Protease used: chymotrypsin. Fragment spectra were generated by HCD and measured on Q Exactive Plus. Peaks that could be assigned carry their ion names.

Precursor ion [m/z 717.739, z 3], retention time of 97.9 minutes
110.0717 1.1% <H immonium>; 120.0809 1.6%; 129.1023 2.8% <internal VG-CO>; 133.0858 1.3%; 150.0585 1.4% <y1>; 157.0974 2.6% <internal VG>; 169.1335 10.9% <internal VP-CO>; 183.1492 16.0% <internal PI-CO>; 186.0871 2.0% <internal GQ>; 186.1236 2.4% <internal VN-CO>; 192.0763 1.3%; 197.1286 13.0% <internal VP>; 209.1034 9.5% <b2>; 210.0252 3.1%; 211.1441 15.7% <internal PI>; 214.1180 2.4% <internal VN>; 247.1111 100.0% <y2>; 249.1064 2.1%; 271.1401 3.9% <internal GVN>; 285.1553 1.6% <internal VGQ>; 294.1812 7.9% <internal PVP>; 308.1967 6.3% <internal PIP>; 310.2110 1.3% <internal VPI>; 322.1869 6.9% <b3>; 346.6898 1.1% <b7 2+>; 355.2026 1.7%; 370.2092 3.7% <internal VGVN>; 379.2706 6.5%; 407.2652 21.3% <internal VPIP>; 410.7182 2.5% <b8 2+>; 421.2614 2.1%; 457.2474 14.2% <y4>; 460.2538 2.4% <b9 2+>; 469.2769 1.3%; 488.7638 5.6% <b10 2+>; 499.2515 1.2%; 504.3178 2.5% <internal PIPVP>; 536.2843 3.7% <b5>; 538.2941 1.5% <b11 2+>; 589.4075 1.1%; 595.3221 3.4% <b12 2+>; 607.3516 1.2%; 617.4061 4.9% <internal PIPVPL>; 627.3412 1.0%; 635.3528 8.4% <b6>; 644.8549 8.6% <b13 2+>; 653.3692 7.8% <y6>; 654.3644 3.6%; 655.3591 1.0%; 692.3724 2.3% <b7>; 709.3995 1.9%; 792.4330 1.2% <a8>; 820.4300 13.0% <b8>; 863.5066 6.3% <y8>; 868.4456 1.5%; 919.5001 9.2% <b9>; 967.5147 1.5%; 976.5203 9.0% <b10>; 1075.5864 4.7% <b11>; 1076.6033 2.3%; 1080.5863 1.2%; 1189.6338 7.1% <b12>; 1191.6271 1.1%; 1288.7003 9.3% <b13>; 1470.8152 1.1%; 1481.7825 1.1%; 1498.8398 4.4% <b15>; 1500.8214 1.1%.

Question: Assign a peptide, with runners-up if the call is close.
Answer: {"AHLVDVGQVGVNVPIPVPLPM": "99%"}